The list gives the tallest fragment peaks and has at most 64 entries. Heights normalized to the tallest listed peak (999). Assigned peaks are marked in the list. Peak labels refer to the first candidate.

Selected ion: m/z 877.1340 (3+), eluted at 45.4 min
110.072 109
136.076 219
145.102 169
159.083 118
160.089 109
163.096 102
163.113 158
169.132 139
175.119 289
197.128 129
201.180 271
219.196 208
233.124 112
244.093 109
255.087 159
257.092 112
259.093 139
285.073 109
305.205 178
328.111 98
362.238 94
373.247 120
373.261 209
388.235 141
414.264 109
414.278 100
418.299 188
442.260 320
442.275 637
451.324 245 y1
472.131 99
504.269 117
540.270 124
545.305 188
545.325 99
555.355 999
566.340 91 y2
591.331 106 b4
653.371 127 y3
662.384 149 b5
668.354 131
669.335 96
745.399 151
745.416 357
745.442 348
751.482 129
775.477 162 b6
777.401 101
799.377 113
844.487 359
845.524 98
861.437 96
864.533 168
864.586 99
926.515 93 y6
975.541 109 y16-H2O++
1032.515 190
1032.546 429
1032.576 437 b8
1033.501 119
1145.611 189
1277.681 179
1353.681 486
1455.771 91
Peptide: (+304.21)-SGAAAIEQLSEALSASSVSDK(+304.21)
Conf.: fairly high
Not ruled out: (+304.21)-HIPVINDDSGMIGMVSIGDVVR with an M+1 precursor, very low
The evidence is split between these peptides.
Theoretical neutral mass: 2628.4068 Da | Mass error: -10.1 ppm | Backbone bonds with an ion: 8 of 20 | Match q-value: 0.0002 | Observed mass: 2628.380 Da | Order not fixed by the main ion series: S1-A4, E7-Q8, L9-A15, S16-V18

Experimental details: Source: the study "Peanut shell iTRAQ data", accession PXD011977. Sample organism: Arachis hypogaea. Sample conditions: run type: fraction series; material: shell; extract: high-pH reversed-phase peptide fraction; itraq channels: mixed treatment conditions. Proteins were proteolysed with trypsin. The peptides were measured on TripleTOF 5600.